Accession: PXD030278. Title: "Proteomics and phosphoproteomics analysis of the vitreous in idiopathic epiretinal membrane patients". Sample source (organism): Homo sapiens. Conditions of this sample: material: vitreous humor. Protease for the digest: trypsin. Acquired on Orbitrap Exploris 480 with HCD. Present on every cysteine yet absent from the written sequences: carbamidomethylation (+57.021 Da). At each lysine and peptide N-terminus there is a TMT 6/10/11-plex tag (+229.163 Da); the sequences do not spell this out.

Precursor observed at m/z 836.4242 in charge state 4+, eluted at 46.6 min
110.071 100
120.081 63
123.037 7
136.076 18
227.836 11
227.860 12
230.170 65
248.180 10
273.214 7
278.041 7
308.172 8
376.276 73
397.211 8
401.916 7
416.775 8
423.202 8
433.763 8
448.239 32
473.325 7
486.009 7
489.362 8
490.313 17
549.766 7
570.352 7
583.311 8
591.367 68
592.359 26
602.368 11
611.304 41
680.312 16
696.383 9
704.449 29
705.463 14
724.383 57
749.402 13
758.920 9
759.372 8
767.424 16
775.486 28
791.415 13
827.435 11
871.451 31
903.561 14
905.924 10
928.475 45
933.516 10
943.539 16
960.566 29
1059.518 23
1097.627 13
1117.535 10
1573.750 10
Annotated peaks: 110.071 (imm. H), 376.276 (y1), 591.367 (y3), 230.170 (whole tag), 120.081 (imm. F), 724.383 (b3), 928.475 (b5), 611.304 (b2), 448.239 (b1), 871.451 (b4), 960.566 (y7), 704.449 (y4), 775.486 (y5), 1059.518 (b6), 136.076 (imm. Y), 490.313 (y2), 767.424 (y12++), 943.539 (y7-NH3), 1097.627 (y8), 827.435 (y13-NH3++), 696.383 (y10++), 583.311 (a2), 308.172 (internal VHA), 423.202 (internal DVHA)
Suggested sequence: W(diox)YLFGMGNEVDVHAAFFHGQALTNK (0.90)
Precursor error: -0.6 ppm | Explained intensity: 74% | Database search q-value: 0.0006 | Precursor neutral mass: 3341.668 Da